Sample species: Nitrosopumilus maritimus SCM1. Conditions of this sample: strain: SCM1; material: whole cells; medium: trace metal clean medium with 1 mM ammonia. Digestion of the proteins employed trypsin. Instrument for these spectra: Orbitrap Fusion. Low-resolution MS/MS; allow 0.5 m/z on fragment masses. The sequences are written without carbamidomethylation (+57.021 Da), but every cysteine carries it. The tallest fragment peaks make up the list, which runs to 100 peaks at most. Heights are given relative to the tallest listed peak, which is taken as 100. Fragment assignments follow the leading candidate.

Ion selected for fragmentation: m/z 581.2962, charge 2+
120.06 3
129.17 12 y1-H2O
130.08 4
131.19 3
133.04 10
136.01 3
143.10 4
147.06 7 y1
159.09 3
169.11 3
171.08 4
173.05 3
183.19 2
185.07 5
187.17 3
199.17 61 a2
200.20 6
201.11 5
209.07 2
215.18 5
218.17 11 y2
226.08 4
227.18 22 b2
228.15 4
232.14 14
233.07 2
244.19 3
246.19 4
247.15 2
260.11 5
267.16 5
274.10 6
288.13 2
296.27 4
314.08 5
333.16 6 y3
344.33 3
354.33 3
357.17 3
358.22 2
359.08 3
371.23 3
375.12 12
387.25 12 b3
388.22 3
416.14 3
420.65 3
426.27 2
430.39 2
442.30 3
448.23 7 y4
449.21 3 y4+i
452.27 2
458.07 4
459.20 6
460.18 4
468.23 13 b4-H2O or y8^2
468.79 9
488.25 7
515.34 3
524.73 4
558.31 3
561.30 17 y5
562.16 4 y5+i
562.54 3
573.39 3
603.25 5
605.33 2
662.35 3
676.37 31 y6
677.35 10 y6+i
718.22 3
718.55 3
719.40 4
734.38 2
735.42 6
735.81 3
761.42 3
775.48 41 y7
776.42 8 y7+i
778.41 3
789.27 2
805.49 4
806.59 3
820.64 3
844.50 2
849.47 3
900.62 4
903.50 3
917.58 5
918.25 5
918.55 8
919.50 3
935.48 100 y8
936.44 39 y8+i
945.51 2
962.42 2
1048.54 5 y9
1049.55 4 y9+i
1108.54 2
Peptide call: IICVDLDDAK - 99%
Calculated mass: 1160.5747 Da | Precursor mass error: +2.7 ppm | Backbone bonds with an ion: 9 of 9 | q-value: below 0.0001 | Taxon: Nitrosopumilus maritimus | Neutral mass: 1160.578 Da | Order not fixed by the main ion series: none